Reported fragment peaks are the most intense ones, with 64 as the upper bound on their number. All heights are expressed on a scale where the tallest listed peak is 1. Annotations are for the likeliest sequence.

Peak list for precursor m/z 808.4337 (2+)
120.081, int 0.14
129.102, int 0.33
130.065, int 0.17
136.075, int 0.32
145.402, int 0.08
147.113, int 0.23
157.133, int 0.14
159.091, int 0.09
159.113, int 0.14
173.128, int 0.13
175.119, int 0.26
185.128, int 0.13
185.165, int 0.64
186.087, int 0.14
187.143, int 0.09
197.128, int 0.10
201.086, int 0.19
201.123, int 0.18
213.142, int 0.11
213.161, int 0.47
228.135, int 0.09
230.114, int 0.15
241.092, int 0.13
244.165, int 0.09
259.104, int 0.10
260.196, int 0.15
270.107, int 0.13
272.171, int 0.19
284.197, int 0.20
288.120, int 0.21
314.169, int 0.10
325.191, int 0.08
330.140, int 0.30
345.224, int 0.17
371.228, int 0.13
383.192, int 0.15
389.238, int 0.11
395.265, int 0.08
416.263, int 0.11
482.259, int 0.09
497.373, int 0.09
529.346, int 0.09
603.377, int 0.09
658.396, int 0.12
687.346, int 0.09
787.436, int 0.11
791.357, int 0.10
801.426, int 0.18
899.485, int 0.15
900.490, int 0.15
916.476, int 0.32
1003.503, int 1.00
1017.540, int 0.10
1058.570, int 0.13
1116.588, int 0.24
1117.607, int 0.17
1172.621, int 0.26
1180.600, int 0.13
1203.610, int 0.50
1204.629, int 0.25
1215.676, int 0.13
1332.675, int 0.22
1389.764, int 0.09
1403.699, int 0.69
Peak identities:
- 175.119: y1 +R
- 345.224: y3 +GL
- 416.263: y4 +A
- 529.346: y5 +I
- 658.396: y6 +E
- 787.436: y7 +E
- 916.476: y8 +E
- 1003.503: y9 +S
- 1116.588: y10 +L
- 1203.610: y11 +S
- 1332.675: y12 +E
- 1403.699: y13 +A
- 213.161: b2 +VI
- 284.197: b3 +A
- 482.259: b5-H2O
- 185.165: a2
- 157.133: int IA-CO
- 173.128: int SL-CO
- 185.128: int IA
- 201.086: int AE
- 201.123: int SL
- 270.107: int AES-H2O
- 288.120: int AES
- 314.169: int IAE
Top hit: VIAESLSEEEIAGLR
Confidence: 0.99
Observed mass: 1614.853 Da
Residues whose order the peaks leave open: V1-I2, G13-L14

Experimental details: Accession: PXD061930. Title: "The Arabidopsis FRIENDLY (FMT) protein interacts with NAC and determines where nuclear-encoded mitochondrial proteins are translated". The biological material was derived from Arabidopsis thaliana. Sample details: material: seedlings; time: 8 days growth, 6 h biotin labelling; medium: liquid medium; extract: streptavidin-purified biotinylated proteins, on-bead trypsin digest. Proteolysis: trypsin. The measurements were made on Q Exactive Plus.